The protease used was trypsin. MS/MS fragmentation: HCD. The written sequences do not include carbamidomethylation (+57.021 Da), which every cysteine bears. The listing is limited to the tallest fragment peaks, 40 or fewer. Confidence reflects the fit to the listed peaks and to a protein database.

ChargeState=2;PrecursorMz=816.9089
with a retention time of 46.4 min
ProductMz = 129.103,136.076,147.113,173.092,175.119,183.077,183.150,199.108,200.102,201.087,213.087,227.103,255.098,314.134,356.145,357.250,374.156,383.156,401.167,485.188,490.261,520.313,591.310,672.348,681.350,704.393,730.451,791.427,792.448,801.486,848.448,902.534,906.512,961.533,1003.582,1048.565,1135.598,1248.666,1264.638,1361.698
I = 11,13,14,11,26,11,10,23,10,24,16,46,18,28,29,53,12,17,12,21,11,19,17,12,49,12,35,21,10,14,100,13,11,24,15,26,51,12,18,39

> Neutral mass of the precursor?
1631.803 Da, the result of (m/z minus 1.00728) times 2.

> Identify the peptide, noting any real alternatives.
EAAPESSIGSLTSLDR
Certainty: 99%

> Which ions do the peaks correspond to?
173.092 (a2); 175.119 (y1); 183.077 (b2-H2O); 199.108 (int. PE-CO); 201.087 (b2); 227.103 (int. PE); 314.134 (int. PES); 401.167 (int. PESS); 490.261 (y4); 591.310 (y5); 672.348 (y13-H2O++); 681.350 (y13++); 704.393 (y6); 791.427 (y7); 848.448 (y8); 961.533 (y9); 1048.565 (y10); 1135.598 (y11); 1264.638 (y12); 1361.698 (y13)

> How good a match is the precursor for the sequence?
With a calculated m/z of 816.9074, the error comes to +1.8 ppm.

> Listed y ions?
y1, y4, y5, y6, y7, y8, y9, y10, y11, y12 and y13.

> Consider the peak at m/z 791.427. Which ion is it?
m/z 791.427 represents y7, namely the last 7 residues (SLTSLDR), charge 1+.